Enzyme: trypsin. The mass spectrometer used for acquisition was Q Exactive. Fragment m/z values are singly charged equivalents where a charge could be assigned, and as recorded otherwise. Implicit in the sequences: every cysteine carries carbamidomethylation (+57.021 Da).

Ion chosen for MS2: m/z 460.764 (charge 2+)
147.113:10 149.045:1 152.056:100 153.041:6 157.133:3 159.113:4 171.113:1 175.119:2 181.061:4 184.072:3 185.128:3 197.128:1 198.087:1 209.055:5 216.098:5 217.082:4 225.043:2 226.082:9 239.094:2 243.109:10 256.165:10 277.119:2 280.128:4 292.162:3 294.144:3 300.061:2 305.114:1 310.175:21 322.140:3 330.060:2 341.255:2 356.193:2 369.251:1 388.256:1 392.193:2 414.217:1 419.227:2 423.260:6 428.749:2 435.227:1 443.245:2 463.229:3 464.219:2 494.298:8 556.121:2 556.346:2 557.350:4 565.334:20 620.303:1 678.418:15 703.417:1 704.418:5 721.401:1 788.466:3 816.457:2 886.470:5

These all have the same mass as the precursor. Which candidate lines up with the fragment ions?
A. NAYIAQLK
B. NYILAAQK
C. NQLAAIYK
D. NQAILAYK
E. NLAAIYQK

Option: C; peptide: NQLAAIYK.

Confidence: near certain, 99%
Assignments: 147.11 = y1+, 226.08 = b2-NH3+, 243.11 = b2+, 256.17 = int LAA, 310.18 = y2+, 356.19 = b3+, 369.25 = int LAAI, 419.23 = int AAIY, 423.26 = y3+, 494.30 = y4+, 565.33 = y5+, 678.42 = y6+